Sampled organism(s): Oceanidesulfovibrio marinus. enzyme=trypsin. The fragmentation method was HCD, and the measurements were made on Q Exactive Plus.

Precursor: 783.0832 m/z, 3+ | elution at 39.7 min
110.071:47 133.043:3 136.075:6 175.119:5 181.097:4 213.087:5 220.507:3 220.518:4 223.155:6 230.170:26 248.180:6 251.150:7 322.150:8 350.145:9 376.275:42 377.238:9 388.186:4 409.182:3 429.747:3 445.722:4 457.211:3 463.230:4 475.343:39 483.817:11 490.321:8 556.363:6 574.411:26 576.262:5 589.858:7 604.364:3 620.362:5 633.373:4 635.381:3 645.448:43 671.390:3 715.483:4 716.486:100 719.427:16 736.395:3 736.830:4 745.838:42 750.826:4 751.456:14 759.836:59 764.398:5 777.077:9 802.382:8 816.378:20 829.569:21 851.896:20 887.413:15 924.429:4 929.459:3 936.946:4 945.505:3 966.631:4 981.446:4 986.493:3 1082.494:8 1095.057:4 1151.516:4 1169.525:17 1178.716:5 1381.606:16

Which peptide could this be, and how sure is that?
(tmt)-FLGGC(cam)C(cam)GTSPDHIAAVVK(tmt) [0.99]

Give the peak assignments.
110.071	H immonium
133.043	C(cam) immonium
213.087	int. PD
223.155	int. HI-CO
230.170	whole tag
251.150	int. HI
350.145	int. PDH
376.275	y1
377.238	b1
463.230	int. PDHI
475.343	y2
483.817	y7 2+
490.321	b2
574.411	y3
589.858	y9 2+
604.364	b4
633.373	y10 2+
645.448	y4
716.486	y5
736.395	a5
750.826	b12-H2O 2+
759.836	b12 2+
764.398	b5
777.077	precursor-H2O 3+
816.378	b13 2+
829.569	y6
851.896	b14 2+
887.413	b15 2+
924.429	b6
929.459	y16 2+
936.946	b16 2+
966.631	y7
981.446	b7
1082.494	b8
1151.516	b9-H2O
1169.525	b9
1178.716	y9
1381.606	b11